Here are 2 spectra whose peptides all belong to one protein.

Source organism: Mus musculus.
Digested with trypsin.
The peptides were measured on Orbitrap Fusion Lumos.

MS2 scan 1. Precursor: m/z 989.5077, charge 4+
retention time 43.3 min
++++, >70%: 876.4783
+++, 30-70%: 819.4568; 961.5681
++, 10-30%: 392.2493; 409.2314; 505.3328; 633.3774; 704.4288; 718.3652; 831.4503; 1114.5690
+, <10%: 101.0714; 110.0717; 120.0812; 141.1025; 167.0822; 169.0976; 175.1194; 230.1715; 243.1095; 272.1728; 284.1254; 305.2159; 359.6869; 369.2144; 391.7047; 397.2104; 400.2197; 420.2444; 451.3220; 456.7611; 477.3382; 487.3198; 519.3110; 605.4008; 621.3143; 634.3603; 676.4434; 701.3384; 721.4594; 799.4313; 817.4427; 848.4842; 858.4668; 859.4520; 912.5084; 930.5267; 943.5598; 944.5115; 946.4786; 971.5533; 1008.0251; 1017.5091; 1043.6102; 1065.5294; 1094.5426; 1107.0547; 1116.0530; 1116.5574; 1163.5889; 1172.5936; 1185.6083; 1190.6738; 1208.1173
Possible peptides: {"[+304.2071]-DVNPSILFSSQQEHQDTLALGGQAPADLPPDHPR": "firm"}
Peak labels: y1+ = 175.1194, y2+ = 272.1728, y3+ = 409.2314, y5+ = 621.3143, y6+ = 718.3652, y6++ = 359.6869, y7+ = 831.4503, y8+ = 946.4786, y9+ = 1017.5091, y10+ = 1114.5690, y11+ = 1185.6083, b1+ = 420.2444, b2+ = 519.3110, b5+ = 817.4427, b6+ = 930.5267, b7+ = 1043.6102, b8+ = 1190.6738, b15++ = 1008.0251, b16++ = 1065.5294, b17++ = 1116.0530, b18++ = 1172.5936, b19++ = 1208.1173, y6-NH3+ = 701.3384, y21-H2O++ = 1094.5426, b5-H2O+ = 799.4313, b6-H2O+ = 912.5084, b17-H2O++ = 1107.0547, b18-H2O++ = 1163.5889, a1+ = 392.2493, internal-GGQ = 243.1095, internal-PAD = 284.1254, internal-PADL = 397.2104, immonium Q = 101.0714, immonium H = 110.0717, immonium F = 120.0812, intact tag = 305.2159, b17++ M+1 = 1116.5574

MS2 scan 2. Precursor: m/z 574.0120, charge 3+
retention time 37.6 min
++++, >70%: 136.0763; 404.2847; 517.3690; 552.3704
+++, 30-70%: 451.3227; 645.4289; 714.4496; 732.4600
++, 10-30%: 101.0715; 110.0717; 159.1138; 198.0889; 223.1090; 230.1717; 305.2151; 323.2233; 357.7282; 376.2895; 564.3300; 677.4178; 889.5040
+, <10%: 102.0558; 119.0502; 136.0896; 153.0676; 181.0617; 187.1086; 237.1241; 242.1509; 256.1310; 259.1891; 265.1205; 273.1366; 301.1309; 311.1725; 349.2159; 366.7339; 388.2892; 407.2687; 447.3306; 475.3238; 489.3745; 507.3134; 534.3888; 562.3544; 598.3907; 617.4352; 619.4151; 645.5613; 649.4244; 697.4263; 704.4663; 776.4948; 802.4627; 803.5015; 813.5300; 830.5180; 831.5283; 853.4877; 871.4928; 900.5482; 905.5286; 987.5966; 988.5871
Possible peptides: {"[+304.2071]-VIQSVSSYTK[+304.2071]": "firm"}
Peak labels: y1+ = 451.3227, y2+ = 552.3704, y4+ = 802.4627, y5+ = 889.5040, b1+ = 404.2847, b2+ = 517.3690, b3+ = 645.4289, b4+ = 732.4600, b5+ = 831.5283, y3-H2O+ = 697.4263, y3-H2O++ = 349.2159, y5-H2O+ = 871.4928, b4-H2O+ = 714.4496, b6-H2O+ = 900.5482, a1+ = 376.2895, a2+ = 489.3745, a3+ = 617.4352, a4+ = 704.4663, internal-SV-CO = 159.1138, internal-SV = 187.1086, internal-YT-CO = 237.1241, internal-IQ = 242.1509, internal-YT = 265.1205, immonium Q = 101.0715, immonium Y = 136.0763, intact tag = 305.2151

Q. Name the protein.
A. Auxilin (Dnajc6, Q80TZ3).

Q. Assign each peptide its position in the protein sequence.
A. VIQSVSSYTK (77-86), DVNPSILFSSQQEHQDTLALGGQAPADLPPDHPR (410-443).

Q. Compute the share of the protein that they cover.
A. Coverage 5% (44/938 residues).